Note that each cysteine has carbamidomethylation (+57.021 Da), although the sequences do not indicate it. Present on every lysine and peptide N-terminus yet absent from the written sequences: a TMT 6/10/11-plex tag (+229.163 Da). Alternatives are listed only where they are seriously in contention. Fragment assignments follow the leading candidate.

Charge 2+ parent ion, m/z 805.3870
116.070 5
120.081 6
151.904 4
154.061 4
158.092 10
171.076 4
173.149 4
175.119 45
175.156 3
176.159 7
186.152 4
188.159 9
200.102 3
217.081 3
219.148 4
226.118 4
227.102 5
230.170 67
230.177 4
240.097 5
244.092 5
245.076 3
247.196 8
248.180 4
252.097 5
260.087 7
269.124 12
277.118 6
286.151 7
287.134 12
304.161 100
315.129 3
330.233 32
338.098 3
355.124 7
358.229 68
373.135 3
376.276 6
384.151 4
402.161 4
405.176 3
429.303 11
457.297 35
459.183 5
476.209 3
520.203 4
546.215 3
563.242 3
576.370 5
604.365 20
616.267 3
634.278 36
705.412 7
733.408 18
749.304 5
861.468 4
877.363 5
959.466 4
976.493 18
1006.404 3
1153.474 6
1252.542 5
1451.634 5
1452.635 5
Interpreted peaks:
120.081,imm(F)
158.092,y1-NH3
175.119,y1
217.081,int DE-CO
230.170,whole tag
244.092,int QD
245.076,int DE
260.087,int SGD
277.118,int FE
286.151,y2-H2O
287.134,y2-NH3
304.161,y2
315.129,int QDA
330.233,a1
355.124,int EQD-H2O
358.229,b1
373.135,int EQD
402.161,y3-NH3
405.176,int FEQ
429.303,a2
457.297,b2
459.183,y4-NH3
476.209,y4
520.203,int FEQD
546.215,y5-NH3
563.242,y5
576.370,a3
604.365,b3
616.267,y6-H2O
634.278,y6
705.412,a4
733.408,b4
749.304,y7
861.468,b5
877.363,y8
959.466,b6-NH3
976.493,b6
1006.404,y9
1153.474,y10
1252.542,y11
Possible sequences: {"QVFEQDASGDER": "99%"}
PTMs: only the fixed ones | Share of listed intensity explained: 83% | Cleavages seen: 10 of 11 | Precursor neutral mass: 1608.759 Da | Order taken from the database: G9-D10

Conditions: Sample: Sus scrofa domesticus. Digestion enzyme: trypsin. Recorded with HCD fragmentation (instrument: Orbitrap Fusion Lumos).